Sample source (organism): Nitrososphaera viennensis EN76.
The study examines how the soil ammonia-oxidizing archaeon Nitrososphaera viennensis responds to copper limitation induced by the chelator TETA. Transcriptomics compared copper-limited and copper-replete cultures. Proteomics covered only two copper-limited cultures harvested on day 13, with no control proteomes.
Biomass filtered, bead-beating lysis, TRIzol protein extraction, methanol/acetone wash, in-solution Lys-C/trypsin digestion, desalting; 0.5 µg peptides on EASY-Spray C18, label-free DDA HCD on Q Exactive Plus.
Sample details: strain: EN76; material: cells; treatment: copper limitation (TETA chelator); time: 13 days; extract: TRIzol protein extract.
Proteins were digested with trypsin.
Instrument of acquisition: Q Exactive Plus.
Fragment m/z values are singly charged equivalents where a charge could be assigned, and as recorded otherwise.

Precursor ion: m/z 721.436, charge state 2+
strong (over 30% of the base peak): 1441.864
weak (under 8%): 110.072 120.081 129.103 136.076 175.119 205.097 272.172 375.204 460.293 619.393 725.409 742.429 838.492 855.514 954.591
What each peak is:
175.119 y1 +R
272.172 y2 +P
742.429 y6
855.514 y7 +I
954.591 y8 +V
619.393 y11++ +LGL
205.097 b2 +FG
375.204 b4 +LG
725.409 y6-NH3
838.492 y7-NH3
1441.864 precursor
120.081 F immonium
Leading candidate: FGLGLVIVSQRPR [firm]
Formula: C66H112N20O16
Matched intensity: 92%
Bonds covered: 7 of 12
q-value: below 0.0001
Source protein: DUF87 domain-containing protein (NVIE_016830, A0A060HKE9)
Residues: 401-413
Order taken from the database: F1-G2, L3-G4, V8-R11